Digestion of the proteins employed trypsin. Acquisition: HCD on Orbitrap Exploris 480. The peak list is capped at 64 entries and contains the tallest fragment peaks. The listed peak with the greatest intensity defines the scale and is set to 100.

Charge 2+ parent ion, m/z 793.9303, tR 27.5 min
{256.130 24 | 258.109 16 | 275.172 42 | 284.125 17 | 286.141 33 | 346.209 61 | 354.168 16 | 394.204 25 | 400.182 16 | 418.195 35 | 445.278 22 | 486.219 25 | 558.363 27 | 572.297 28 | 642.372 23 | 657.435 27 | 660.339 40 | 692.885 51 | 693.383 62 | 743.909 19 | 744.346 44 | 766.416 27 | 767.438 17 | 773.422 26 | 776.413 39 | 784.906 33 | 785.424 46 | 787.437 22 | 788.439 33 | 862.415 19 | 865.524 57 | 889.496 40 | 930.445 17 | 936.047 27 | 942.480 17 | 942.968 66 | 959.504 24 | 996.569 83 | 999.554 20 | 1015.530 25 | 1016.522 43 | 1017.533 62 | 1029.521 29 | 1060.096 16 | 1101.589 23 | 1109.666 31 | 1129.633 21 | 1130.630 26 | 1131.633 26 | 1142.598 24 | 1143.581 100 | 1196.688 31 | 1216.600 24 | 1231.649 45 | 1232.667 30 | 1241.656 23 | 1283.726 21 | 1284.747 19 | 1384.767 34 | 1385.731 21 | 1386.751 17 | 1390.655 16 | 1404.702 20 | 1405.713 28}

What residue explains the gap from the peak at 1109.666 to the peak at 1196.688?
The gap equals 87.022 and corresponds to serine (S), which has a residue mass of 87.032.

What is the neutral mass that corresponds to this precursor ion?
Neutral mass = 2 × (m/z − 1.00728) = 1585.846 Da.

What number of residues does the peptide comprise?
The peptide has 16 residues.

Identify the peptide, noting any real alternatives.
TTTSSLMAHVLVAAGK, probability 0.99

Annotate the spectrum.
275.172 = y3; 286.141 = b3-18; 346.209 = y4; 445.278 = y5; 558.363 = y6; 642.372 = y13^2; 657.435 = y7; 692.885 = y14^2; 693.383 = y14^2 iso1; 785.424 = prec-17^2; 865.524 = y9; 930.445 = b9; 996.569 = y10; 1029.521 = b10; 1109.666 = y11; 1142.598 = b11; 1196.688 = y12; 1241.656 = b12; 1283.726 = y13; 1384.767 = y14

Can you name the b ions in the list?
b9, b10, b11 and b12.

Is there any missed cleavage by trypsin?
The peptide contains none.

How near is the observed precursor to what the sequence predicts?
Theoretical m/z 793.9322; mass error -2.3 ppm.